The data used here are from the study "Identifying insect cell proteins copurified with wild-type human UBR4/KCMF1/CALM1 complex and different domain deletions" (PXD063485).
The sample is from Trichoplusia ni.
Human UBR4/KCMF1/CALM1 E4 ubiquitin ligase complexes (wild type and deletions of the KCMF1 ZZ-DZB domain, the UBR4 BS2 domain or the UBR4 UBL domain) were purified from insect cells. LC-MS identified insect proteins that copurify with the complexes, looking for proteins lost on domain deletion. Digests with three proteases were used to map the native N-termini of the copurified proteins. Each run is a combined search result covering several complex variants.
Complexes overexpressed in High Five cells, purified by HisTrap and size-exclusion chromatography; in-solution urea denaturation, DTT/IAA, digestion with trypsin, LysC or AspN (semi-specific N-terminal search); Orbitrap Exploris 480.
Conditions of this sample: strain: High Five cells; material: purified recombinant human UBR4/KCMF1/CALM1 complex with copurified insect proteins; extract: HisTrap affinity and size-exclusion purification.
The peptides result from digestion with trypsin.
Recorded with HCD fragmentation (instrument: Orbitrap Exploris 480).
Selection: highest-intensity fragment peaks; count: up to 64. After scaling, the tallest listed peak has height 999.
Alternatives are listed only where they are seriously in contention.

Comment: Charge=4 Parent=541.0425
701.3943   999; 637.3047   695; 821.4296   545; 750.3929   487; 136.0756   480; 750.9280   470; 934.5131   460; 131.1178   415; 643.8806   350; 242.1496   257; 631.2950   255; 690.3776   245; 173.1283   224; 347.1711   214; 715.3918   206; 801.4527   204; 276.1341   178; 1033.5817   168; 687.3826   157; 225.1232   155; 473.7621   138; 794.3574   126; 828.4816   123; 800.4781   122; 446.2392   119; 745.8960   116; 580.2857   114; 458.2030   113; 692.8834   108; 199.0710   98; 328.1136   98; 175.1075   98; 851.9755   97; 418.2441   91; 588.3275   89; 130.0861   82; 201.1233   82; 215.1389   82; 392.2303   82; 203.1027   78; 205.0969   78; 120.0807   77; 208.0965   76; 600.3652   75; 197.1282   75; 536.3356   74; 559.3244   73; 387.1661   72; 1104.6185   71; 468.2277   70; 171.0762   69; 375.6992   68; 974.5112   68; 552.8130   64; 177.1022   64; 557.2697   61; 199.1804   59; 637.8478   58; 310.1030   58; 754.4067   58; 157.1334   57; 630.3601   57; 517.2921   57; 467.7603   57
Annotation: y9++ 536.3356 | y10++ 600.3652 | y11++ 643.8806 | y12++ 701.3943 | y13++ 750.9280 | y14++ 801.4527 | y15++ 851.9755 | y1-NH3 130.0861 | y12-NH3++ 692.8834 | b2-H2O 199.0710 | b3-H2O 328.1136
First choice: ESELTTVDSQIRGLESRLK
Posterior probability: 90%
Other contenders: none close
PTMs: none | Molecular formula: C90H157N27O34 | Precursor mass error: +1.0 ppm | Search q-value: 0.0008 | Source protein: Structural maintenance of chromosomes protein (LOC113502179, A0A7E5WFC3) | Location: 713-731 | Organism: Trichoplusia ni | Order taken from the database: E1-L4, I11-K19